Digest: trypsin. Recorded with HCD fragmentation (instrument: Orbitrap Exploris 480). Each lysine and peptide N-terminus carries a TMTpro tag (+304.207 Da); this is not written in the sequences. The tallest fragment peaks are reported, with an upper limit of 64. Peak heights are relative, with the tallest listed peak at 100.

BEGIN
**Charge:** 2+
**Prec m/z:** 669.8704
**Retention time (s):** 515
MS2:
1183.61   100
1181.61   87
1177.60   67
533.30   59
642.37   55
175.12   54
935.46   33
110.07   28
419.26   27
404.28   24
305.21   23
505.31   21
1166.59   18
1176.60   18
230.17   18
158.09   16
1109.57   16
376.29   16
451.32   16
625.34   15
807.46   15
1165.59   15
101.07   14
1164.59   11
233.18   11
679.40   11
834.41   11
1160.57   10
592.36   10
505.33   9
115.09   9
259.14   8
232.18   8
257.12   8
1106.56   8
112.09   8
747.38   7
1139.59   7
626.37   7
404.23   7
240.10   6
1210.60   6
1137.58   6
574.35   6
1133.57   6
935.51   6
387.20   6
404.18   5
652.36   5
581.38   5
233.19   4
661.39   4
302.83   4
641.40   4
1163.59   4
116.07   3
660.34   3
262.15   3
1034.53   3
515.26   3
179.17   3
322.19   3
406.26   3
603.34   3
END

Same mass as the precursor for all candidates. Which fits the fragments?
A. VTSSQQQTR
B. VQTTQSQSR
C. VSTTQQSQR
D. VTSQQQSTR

It is A, VTSSQQQTR.

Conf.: confident, 99%
What each peak is:
- 175.12: y1
- 404.23: y3
- 660.34: y5
- 747.38: y6
- 834.41: y7
- 935.46: y8
- 404.28: b1
- 505.33: b2
- 592.36: b3
- 679.40: b4
- 807.46: b5
- 935.51: b6
- 158.09: y1-NH3
- 259.14: y2-NH3
- 387.20: y3-NH3
- 515.26: y4-NH3
- 574.35: b3-H2O
- 661.39: b4-H2O
- 376.29: a1
- 404.18: TSSQ internal
- 101.07: Q immonium
- 112.09: R-NH3 immonium
- 305.21: whole tag